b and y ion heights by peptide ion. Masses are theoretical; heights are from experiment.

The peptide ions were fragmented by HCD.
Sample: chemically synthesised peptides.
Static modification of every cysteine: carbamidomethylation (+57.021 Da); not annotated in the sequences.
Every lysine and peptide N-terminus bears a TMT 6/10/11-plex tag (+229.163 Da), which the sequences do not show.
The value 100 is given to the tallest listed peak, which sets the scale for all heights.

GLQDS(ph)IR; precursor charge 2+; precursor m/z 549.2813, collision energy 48
175.1190	100	y1
287.1917	37	b1
288.2030	23	y2
400.2757	44	b2
528.3343	27	b3
643.3613	25	b4

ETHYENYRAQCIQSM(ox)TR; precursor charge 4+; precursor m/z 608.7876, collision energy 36
175.1190	56	y1
212.1047	6	y3(2+)
276.1666	13	y2
299.1633	64	b3(2+)
359.2128	29	b1
380.6950	19	b4(2+)
423.2020	7	y3
445.2163	19	b5(2+)
460.2605	63	b2
502.2378	14	b6(2+)
507.9143	12	b10(3+)
510.2341	24	y4
561.2579	36	b11(3+)
597.3194	100	b3
638.2927	39	y5
715.3374	13	y11(2+)
751.3767	10	y6
760.3827	12	b4
761.3678	24	b10(2+)
772.3588	27	y12(2+)
836.8801	44	y13(2+)
841.3832	45	b11(2+)
889.4253	8	b5
911.4073	9	y7
918.4118	30	y14(2+)

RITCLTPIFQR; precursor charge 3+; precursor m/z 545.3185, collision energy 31
175.1190	44	y1
193.6393	3	b1(2+)
330.6950	20	y5(2+)
380.7205	11	b4(2+)
381.2189	6	y6(2+)
437.2625	18	b5(2+)
437.7609	8	y7(2+)
450.2459	10	y3
487.7864	51	b6(2+)
536.3127	14	b7(2+)
563.3300	13	y4
592.8548	46	b8(2+)
660.3828	100	y5
666.3890	24	b9(2+)
730.4183	20	b10(2+)
761.4304	42	y6
873.5178	4	b5
874.5145	10	y7
974.5654	9	b6

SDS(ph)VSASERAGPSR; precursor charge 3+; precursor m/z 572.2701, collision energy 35
175.1190	76	y1
262.1510	4	y2
317.2022	5	b1
322.1854	53	y6(2+)
359.2037	12	y3
386.7067	7	y7(2+)
416.2252	37	y4
430.2227	22	y8(2+)
432.2292	49	b2
465.7412	23	y9(2+)
487.2623	48	y5
509.2572	46	y10(2+)
558.7914	100	y11(2+)
614.7740	6	b9(2+)
642.2906	12	y12(2+)
678.8033	5	b11(2+)
770.8458	6	b13(2+)

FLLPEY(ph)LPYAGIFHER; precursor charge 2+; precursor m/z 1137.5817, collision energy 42
175.1190	13	y1
304.1616	5	y2
377.2386	100	b1
441.2205	6	y3
490.3227	70	b2
588.2889	5	y4
603.4067	25	b3
701.3729	2	y5
758.3944	7	y6
829.4315	4	y7
1072.5317	5	b6
1089.5476	8	y9
1185.6158	1	b7
1202.6317	1	y10
1573.7905	1	b11
1671.7567	1	y13

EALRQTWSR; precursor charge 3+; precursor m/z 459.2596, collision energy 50
175.1190	56	y1
262.1510	18	y2
350.2212	10	b4(2+)
359.2128	100	b1
414.2505	2	b5(2+)
430.2499	76	b2
448.2303	13	y3
509.2831	2	y8(2+)
543.3340	20	b3
549.2780	11	y4
677.3365	8	y5
699.4351	3	b4

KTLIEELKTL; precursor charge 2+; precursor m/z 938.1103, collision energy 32
132.1019	1	y1
586.8682	4	b6(2+)
587.4281	38	b1
590.4075	23	y3
688.4758	12	b2
703.4915	20	y4
801.5599	17	b3
822.0392	100	b8(2+)
832.5341	16	y5
872.5630	51	b9(2+)
914.6439	22	b4
961.5767	17	y6
1043.6865	16	b5
1074.6608	11	y7
1172.7291	19	b6
1187.7449	6	y8
1285.8131	11	b7
1288.7925	18	y9

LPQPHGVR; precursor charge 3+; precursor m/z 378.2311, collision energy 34
175.1190	13	y1
234.6375	13	y4(2+)
274.1874	2	y2
283.1639	8	y5(2+)
331.2088	39	y3
343.2543	100	b1
395.7196	1	y7(2+)
440.3070	5	b2
468.2677	29	y4
565.3205	35	y5
568.3656	21	b3
790.4318	1	y7

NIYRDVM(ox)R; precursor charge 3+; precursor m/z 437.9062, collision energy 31
175.1190	47	y1
322.1544	4	y2
344.2131	45	b1
388.7345	25	b4(2+)
421.2228	11	y3
446.2479	100	b5(2+)
457.2972	94	b2
495.7821	37	b6(2+)
536.2497	15	y4
569.2999	27	b7(2+)
620.3605	20	b3

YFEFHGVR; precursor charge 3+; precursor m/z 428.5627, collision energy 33
175.1190	32	y1
234.6375	53	y4(2+)
274.1874	6	y2
308.1717	14	y5(2+)
331.2088	100	y3
393.2336	40	b1
468.2677	46	y4
540.3019	46	b2
615.3362	17	y5
669.3445	80	b3
744.3787	4	y6
816.4130	23	b4
891.4471	6	y7

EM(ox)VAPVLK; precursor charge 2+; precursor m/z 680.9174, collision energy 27
359.2128	38	b1
376.2757	50	y1
489.3598	19	y2
506.2482	15	b2
605.3166	34	b3
676.3537	73	b4
685.4810	100	y4
756.5181	34	y5
855.5865	11	y6
872.4749	10	b6
985.5590	11	b7
1002.6219	13	y7

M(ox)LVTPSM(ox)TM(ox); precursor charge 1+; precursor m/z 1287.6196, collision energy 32
166.0532	1	y1
267.1009	3	y2
377.2056	25	b1
414.1363	2	y3
490.2897	36	b2
501.1683	2	y4
589.3581	74	b3
598.2211	29	y5
690.4058	100	b4
699.2688	12	y6
874.4905	11	b6
1021.5259	4	b7
1122.5736	4	b8

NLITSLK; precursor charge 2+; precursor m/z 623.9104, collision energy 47
344.2131	100	b1
376.2757	28	y1
457.2972	46	b2
489.3598	8	y2
570.3813	14	b3
576.3918	9	y3
671.4290	5	b4
677.4395	9	y4
758.4610	2	b5
790.5236	2	y5

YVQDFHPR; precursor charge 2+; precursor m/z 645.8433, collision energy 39
175.1190	37	y1
272.1717	40	y2
393.2336	35	b1
409.2306	6	y3
492.3019	16	b2
556.2991	76	y4
620.3605	11	b3
735.3875	100	b4
799.3846	6	y6
882.4559	27	b5
898.4530	18	y7
1019.5148	16	b6